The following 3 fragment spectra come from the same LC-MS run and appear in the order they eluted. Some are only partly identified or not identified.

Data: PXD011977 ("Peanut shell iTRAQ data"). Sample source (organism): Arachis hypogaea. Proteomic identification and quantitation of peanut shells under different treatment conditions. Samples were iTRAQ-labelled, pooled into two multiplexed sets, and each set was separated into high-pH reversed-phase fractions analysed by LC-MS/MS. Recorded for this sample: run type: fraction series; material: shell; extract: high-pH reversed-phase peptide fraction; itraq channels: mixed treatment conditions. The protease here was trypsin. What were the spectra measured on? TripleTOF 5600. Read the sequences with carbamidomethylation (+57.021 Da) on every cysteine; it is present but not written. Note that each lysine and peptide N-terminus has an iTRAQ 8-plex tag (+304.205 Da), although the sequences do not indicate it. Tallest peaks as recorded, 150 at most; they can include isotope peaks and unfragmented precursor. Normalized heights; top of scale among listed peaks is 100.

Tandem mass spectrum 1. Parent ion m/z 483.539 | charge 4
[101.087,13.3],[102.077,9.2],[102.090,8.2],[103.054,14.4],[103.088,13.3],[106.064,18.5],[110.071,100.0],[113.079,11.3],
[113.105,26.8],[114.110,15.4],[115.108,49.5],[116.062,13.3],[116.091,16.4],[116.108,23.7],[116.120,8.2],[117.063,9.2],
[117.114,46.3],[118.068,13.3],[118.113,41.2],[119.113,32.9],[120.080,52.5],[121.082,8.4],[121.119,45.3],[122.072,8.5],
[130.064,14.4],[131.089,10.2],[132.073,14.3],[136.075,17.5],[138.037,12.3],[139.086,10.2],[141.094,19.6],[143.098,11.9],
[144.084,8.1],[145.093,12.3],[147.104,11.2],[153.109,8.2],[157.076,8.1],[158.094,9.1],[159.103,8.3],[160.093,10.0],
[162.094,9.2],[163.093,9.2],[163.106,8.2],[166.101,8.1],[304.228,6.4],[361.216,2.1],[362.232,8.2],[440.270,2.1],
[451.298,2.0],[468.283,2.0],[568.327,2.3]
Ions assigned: none made
Top hit: no confident match

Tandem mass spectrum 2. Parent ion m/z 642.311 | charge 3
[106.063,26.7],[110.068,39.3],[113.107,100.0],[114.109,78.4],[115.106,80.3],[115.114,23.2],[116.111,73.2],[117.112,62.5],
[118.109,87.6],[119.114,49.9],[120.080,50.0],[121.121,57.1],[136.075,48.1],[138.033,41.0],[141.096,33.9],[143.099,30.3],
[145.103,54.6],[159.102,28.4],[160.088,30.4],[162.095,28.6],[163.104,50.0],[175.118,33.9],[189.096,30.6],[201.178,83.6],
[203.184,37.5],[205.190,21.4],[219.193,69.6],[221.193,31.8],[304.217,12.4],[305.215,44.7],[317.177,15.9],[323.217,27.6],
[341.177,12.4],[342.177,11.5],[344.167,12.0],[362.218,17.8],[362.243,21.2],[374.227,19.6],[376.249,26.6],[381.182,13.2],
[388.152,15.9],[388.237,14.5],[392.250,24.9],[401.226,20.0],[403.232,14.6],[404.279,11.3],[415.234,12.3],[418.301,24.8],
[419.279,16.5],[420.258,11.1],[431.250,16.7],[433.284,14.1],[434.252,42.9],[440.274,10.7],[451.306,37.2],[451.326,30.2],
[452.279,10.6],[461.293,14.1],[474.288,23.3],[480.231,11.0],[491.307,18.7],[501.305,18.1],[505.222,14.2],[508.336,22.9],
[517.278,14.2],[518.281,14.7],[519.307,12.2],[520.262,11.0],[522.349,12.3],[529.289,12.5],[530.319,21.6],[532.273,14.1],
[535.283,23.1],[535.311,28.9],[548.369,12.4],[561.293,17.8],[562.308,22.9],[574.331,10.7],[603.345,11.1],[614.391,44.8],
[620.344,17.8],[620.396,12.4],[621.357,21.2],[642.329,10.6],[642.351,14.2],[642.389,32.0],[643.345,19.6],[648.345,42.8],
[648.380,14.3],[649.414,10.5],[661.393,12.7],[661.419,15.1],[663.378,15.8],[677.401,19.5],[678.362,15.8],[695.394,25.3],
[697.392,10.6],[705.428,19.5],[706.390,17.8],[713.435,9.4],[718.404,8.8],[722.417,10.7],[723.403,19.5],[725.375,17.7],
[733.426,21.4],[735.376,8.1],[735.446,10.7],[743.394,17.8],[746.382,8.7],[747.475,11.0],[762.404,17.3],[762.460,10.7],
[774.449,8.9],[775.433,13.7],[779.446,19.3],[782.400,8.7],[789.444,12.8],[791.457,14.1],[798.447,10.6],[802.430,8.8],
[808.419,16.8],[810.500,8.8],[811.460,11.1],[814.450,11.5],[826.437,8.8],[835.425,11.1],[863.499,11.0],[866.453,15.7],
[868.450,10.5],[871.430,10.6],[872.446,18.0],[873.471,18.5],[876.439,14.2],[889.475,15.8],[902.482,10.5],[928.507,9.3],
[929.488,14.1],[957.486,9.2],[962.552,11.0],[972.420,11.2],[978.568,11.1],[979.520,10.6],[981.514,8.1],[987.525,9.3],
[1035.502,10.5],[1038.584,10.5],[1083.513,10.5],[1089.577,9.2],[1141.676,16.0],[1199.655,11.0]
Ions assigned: none made
Top hit: no reliable match

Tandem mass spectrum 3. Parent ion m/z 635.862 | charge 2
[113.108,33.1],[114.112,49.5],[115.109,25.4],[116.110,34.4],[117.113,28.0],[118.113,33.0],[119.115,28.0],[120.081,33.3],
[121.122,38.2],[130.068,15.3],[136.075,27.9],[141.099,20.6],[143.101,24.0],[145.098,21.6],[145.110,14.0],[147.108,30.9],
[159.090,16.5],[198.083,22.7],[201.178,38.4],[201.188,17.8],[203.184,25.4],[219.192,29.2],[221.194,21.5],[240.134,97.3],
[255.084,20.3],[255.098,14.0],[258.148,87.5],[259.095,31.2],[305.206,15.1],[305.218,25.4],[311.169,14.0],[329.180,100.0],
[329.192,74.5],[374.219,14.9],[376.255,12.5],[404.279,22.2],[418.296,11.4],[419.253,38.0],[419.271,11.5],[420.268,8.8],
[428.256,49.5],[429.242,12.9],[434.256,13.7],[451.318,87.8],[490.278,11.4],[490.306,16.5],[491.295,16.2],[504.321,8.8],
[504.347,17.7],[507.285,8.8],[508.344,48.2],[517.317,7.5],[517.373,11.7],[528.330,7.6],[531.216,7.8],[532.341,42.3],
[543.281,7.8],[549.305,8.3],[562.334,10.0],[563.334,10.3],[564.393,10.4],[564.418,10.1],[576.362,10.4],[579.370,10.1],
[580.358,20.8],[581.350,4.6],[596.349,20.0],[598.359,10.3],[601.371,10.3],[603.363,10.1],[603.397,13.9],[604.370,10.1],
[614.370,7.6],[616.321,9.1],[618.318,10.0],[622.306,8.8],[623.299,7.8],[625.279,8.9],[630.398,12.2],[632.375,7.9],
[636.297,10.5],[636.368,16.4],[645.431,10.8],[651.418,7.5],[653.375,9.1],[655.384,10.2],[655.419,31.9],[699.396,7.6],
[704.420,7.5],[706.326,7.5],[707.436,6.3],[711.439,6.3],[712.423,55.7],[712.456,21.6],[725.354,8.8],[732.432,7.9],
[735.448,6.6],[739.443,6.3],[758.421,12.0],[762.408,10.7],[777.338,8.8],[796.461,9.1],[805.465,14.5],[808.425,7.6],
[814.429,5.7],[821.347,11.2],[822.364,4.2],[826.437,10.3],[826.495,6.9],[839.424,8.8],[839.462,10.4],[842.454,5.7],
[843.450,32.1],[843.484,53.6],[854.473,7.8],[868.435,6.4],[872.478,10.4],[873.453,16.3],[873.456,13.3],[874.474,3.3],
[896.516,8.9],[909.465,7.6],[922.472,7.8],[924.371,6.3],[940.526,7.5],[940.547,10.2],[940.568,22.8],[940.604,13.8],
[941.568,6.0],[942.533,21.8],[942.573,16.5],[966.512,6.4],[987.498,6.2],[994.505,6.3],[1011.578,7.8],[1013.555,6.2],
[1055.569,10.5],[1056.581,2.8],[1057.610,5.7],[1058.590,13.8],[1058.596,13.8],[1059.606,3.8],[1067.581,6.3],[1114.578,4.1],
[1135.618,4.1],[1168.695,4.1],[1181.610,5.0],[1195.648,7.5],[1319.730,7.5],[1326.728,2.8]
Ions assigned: none made
Top hit: not identified